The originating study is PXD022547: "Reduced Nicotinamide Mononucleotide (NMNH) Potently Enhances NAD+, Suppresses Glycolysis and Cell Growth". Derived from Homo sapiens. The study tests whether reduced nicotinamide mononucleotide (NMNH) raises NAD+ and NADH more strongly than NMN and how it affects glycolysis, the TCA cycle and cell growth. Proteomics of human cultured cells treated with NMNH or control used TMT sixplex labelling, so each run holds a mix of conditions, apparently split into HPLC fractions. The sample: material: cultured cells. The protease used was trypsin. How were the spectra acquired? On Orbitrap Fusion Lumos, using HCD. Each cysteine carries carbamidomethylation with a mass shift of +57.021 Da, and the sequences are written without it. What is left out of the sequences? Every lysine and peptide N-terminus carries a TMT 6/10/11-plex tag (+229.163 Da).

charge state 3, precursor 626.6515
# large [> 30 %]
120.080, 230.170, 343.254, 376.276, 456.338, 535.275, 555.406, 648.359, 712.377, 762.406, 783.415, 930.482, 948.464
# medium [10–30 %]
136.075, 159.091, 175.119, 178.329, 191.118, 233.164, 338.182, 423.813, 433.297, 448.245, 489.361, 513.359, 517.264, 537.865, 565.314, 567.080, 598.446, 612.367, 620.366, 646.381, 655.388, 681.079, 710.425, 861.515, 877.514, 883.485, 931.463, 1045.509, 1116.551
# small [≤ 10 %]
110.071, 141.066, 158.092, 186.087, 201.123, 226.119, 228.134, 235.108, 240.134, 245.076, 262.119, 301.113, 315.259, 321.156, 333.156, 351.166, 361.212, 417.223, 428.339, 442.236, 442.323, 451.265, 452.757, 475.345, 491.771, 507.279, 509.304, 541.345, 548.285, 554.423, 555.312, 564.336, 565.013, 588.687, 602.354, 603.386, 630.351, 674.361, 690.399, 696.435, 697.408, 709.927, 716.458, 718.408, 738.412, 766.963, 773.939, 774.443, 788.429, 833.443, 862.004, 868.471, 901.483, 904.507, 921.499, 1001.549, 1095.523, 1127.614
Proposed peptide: MSSINADFAFNLYR, almost certain, 99%
PTMs: only the fixed ones
Calculated monoisotopic mass: 1876.9345 Da
Precursor mass error: -1.0 ppm
Intensity explained: 53%
Backbone bonds with an ion: 13 of 13
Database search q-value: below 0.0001
Source protein: Thyroxine-binding globulin (SERPINA7, P05543)
Organism: Homo sapiens
What each peak is: 120.080 -> immonium F | 136.075 -> immonium Y | 158.092 -> y1-NH3 | 175.119 -> y1 | 186.087 -> internal NA | 201.123 -> internal SI | 228.134 -> internal IN | 230.170 -> whole tag | 262.119 -> internal FN | 301.113 -> internal NAD | 321.156 -> y2-NH3 | 333.156 -> internal AFN | 338.182 -> y2 | 361.212 -> b1 | 448.245 -> b2 | 451.265 -> y3 | 507.279 -> a3 | 517.264 -> b3-H2O | 535.275 -> b3 | 548.285 -> y4-NH3 | 565.314 -> y4 | 620.366 -> a4 | 630.351 -> b4-H2O | 648.359 -> b4 | 712.377 -> y5 | 762.406 -> b5 | 783.415 -> y6 | 833.443 -> b6 | 930.482 -> y7 | 948.464 -> b7 | 1045.509 -> y8 | 1095.523 -> b8 | 1116.551 -> y9